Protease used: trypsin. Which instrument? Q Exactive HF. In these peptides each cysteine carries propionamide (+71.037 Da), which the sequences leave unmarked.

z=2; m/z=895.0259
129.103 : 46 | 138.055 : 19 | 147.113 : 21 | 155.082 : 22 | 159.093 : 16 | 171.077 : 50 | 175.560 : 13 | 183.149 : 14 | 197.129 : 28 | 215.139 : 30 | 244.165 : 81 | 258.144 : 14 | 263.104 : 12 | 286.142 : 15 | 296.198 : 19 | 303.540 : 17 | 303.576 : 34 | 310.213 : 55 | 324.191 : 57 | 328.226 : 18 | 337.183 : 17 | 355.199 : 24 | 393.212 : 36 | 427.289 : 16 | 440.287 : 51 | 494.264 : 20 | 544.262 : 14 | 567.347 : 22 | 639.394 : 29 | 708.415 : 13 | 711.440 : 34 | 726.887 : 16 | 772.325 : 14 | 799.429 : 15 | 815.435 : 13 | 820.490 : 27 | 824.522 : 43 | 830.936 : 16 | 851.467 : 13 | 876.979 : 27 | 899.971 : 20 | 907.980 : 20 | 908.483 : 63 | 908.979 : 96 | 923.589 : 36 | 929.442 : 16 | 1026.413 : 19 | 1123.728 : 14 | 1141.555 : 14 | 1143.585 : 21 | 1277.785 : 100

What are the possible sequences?
(pyro)-QVLSTPGTVVLGTIPVPK, probability 99%

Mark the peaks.
y(1)-H2O = 129.103; y(1) = 147.113; y(2) = 244.165; internal GTV = 258.144; a(3) = 296.198; internal IPV = 310.213; b(3) = 324.191; internal PGTV = 355.199; b(4)-H2O = 393.212; y(4) = 440.287; b(5)-H2O = 494.264; internal PGTVVL = 567.347; y(13)²⁺ = 639.394; y(7) = 711.440; y(8) = 824.522; y(9) = 923.589; y(13) = 1277.785

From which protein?
Nucleoside-triphosphatase, cancer-related (NTPCR, A0AAA9S132), residues 193 to 210.

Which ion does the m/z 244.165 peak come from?
The signal at m/z 244.165 corresponds to y(2), namely the last 2 residues (PK), charge 1+.

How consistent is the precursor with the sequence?
m/z calculated: 895.0271. Resulting error: -1.4 ppm.